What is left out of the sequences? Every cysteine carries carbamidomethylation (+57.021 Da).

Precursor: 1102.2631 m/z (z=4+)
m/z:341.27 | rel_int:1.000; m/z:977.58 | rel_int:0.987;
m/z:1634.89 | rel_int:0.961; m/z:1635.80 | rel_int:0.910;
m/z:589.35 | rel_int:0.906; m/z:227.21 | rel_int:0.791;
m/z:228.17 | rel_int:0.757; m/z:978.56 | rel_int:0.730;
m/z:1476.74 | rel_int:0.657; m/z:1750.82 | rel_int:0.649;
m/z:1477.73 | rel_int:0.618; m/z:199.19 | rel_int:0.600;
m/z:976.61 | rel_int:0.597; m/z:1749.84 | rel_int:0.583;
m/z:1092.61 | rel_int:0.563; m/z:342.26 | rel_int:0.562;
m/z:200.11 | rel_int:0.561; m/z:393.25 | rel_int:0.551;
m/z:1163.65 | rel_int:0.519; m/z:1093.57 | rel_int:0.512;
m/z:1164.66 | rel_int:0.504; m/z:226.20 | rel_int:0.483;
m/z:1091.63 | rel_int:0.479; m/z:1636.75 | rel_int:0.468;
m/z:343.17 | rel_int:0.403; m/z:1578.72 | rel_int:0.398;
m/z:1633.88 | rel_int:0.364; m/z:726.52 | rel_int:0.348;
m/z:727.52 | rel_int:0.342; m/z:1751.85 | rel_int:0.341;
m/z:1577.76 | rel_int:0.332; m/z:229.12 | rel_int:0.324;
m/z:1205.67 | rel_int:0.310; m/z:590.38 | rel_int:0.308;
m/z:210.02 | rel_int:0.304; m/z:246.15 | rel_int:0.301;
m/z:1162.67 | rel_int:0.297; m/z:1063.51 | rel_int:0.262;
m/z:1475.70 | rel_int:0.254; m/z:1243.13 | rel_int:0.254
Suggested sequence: unknown
Observed mass: 4405.023 Da

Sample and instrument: The proteins had been digested by trypsin. Ions fragmented via HCD. Fragment tolerance: 0.5 m/z.